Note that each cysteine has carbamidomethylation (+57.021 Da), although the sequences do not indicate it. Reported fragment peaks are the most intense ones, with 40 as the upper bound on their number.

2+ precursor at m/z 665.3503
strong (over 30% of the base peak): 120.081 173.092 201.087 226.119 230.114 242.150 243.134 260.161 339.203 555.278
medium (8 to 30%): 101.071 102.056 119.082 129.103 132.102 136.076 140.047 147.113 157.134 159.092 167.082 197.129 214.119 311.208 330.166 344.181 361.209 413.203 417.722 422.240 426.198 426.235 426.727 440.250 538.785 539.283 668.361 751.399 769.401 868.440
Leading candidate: AEPQITDLTTQL [high]
Modified residues: none | Calculated monoisotopic mass: 1328.6824 Da | Error: +2.8 ppm | Matched intensity: 53% | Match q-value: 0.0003 | Protein match: Major antigen-like (LOC116302485, A0A6P8ILG1) | Position in protein: 2342-2353 | Observed mass: 1328.686 Da | Peptide ends: one end was not made by the enzyme
Peak labels: 132.102 is y1; 260.161 is y2; 361.209 is y3; 201.087 is b2; 426.198 is b4; 539.283 is b5; 868.440 is b8; 242.150 is y2-H2O; 243.134 is y2-NH3; 344.181 is y3-NH3; 173.092 is a2; 330.166 is int(ITD); 339.203 is int(PQI); 440.250 is int(PQIT); 555.278 is int(PQITD); 668.361 is int(PQITDL); 101.071 is Q immonium; 102.056 is E immonium

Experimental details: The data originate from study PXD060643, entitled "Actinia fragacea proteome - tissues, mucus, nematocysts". Organism of origin: Actinia fragacea. Recorded for this sample: extract: SDT buffer protein extract, trypsin digest. Enzymatic digestion was performed using trypsin. MS/MS on Q Exactive HF, fragmentation by HCD.